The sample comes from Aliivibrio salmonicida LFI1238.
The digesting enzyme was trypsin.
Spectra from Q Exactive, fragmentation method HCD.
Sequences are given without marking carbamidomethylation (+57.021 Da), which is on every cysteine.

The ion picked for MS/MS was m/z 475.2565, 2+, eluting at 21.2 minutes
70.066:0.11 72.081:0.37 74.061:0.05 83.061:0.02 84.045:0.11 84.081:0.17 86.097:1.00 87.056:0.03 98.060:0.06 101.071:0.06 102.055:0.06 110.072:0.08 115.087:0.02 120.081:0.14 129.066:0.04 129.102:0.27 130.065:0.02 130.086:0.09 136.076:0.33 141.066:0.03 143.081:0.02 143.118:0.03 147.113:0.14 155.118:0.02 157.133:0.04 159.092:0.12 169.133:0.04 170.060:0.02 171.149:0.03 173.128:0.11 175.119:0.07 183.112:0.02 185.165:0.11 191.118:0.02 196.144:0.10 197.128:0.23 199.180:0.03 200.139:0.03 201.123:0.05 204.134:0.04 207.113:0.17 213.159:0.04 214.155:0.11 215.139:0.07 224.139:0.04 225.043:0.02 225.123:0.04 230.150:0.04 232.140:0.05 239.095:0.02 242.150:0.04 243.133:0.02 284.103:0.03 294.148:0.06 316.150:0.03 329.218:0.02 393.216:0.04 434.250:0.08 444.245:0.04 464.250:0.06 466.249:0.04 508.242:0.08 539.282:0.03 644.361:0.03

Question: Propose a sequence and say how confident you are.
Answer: QLSLDVM[+15.9949]K (confidence 99%)

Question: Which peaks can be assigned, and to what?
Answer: 72.08 is imm. V, 84.05 is imm. Q-NH3, 84.08 is imm. K-NH3, 86.10 is imm. L/I, 101.07 is a1+, 129.10 is y1-H2O+, 130.09 is y1-NH3+, 147.11 is y1+, 214.16 is a2+, 224.14 is b2-H2O+, 225.12 is b2-NH3+, 230.15 is y2-CH4SO+, 242.15 is b2+, 294.15 is y2+, 316.15 is int(SLD), 329.22 is y3-CH4SO+, 393.22 is y3+, 444.25 is y4-CH4SO+, 466.25 is precursor-H2O++, 508.24 is y4+, 539.28 is b5-H2O+, 644.36 is y6-CH4SO+

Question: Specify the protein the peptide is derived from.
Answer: Metal-dependent carboxypeptidase (VSAL_I1800, B6ENJ5), residues 208 to 215.

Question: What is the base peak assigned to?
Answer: You are looking at imm. L/I at m/z 86.097, which corresponds to the immonium ion of leucine or isoleucine.